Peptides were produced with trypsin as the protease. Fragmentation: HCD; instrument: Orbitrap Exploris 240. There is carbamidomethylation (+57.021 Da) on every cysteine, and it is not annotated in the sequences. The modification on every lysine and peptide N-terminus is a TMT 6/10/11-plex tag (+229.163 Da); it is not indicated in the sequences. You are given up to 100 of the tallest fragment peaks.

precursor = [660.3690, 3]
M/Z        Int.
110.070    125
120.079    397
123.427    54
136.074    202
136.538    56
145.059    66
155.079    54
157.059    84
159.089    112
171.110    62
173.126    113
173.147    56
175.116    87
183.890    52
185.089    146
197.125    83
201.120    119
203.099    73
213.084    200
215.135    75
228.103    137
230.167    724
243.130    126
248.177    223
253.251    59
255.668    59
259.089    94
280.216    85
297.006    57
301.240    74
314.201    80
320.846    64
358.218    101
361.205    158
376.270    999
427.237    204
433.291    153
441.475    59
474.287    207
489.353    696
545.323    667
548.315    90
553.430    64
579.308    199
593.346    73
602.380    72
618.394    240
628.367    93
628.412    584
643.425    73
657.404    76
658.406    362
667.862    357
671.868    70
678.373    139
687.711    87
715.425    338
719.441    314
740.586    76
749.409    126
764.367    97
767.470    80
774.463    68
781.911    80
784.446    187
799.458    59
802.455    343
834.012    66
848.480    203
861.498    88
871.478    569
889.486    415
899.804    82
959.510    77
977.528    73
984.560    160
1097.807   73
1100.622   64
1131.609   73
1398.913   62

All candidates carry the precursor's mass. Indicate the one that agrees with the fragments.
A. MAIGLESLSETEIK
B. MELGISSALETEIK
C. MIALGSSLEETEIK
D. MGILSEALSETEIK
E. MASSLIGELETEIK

Select C (MIALGSSLEETEIK). Counting the matched b and y ions gives 9 for A, 7 for B, 14 for C, 7 for D and 8 for E.

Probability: 99%
Peak identities:
m/z 145.059: internal GS
m/z 171.110: internal LG
m/z 173.126: internal SL-CO
m/z 201.120: internal SL
m/z 215.135: internal LE-CO
m/z 230.167: tag ion
m/z 243.130: internal LE
m/z 259.089: internal EE
m/z 361.205: b1
m/z 376.270: y1
m/z 474.287: b2
m/z 489.353: y2
m/z 545.323: b3
m/z 618.394: y3
m/z 658.406: b4
m/z 715.425: b5
m/z 719.441: y4
m/z 774.463: a6
m/z 784.446: b6-H2O
m/z 802.455: b6
m/z 848.480: y5
m/z 861.498: a7
m/z 871.478: b7-H2O
m/z 889.486: b7
m/z 959.510: y6-H2O
m/z 977.528: y6
m/z 984.560: b8-H2O
m/z 1131.609: b9
Probably mixed in: FAMVAPDVQIEDGK (3+), giving y2 433.291, y3 548.315, b3 579.308, b4 678.373, b5 749.409